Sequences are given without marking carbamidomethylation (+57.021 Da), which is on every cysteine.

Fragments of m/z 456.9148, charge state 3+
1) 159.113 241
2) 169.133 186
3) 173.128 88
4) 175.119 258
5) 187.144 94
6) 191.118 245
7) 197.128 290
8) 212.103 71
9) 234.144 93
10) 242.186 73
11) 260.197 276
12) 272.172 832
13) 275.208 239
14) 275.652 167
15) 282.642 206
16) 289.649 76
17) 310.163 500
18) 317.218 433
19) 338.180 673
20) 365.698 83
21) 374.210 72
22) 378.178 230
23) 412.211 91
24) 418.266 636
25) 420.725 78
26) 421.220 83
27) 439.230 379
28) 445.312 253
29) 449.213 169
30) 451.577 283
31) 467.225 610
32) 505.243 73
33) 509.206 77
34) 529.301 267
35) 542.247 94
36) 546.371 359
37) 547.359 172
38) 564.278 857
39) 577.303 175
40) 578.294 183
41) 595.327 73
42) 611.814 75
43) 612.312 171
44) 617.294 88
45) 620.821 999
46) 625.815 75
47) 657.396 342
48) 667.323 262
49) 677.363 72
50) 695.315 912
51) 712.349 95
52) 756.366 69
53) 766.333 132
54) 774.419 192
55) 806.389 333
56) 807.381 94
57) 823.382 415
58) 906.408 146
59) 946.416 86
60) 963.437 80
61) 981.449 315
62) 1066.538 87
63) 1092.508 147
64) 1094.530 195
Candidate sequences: unassigned

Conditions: Enzyme used for proteolysis: trypsin. Mass spectrometer used: Q Exactive.